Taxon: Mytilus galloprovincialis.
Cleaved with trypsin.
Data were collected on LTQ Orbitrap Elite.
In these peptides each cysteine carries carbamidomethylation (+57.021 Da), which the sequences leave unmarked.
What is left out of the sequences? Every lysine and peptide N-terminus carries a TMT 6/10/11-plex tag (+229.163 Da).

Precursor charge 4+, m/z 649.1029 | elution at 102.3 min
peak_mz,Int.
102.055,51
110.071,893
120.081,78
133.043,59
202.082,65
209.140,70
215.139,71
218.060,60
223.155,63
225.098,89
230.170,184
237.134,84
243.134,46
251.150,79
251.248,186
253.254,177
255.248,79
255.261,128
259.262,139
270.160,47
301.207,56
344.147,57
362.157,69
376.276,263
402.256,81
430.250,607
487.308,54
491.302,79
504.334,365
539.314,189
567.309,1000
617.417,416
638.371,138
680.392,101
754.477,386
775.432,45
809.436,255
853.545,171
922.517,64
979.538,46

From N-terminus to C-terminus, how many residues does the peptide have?
Residues: 19.

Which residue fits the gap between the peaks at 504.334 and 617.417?
Gap 113.083: leucine or isoleucine (L/I), residue mass 113.084.

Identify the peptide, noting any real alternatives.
{"AEHLELGCASNSEIVHLQK": 0.99}

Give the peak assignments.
{"102.055": "imm(E)", "110.071": "imm(H)", "133.043": "imm(C(cam))", "202.082": "internal-SN", "209.140": "internal-VH-CO", "215.139": "internal-LE-CO", "218.060": "internal-GC", "223.155": "internal-HL-CO", "230.170": "cleaved tag", "237.134": "internal-VH", "243.134": "internal-LE", "251.150": "internal-HL", "301.207": "b1", "376.276": "y1", "402.256": "a2", "430.250": "b2", "487.308": "y2-NH3", "504.334": "y2", "539.314": "a3", "567.309": "b3", "617.417": "y3", "680.392": "b4", "754.477": "y4", "809.436": "b5", "853.545": "y5", "922.517": "b6", "979.538": "b7"}

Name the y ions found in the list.
y1, y2, y3, y4 and y5.

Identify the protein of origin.
C1q domain-containing protein (MGAL_10B028338, A0A8B6BQU4), residues 186 to 204 (shared; other genes: 4).